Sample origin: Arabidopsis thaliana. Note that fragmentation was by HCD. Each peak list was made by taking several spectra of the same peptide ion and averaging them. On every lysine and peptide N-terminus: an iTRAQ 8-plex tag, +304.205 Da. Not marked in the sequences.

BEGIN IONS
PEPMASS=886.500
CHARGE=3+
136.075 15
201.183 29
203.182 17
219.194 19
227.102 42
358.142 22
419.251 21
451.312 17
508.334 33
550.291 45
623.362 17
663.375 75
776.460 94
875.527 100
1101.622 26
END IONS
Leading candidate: NMIIVPEMIGSIIGVYN[Deamidated]GK
Probability correct: 0.99
PTMs: deamidation on N17
Theoretical neutral mass: 2656.4793 Da
Backbone bonds with an ion: 9 of 18
Labelled peaks: b5 at 875.527 | b4 at 776.460 | b3 at 663.375 | b2 at 550.291 | PE internal at 227.102 | y2 at 508.334 | b7 at 1101.622 | PEM internal at 358.142 | b1 at 419.251 | y1 at 451.312 | y3 at 623.362 | imm Y at 136.075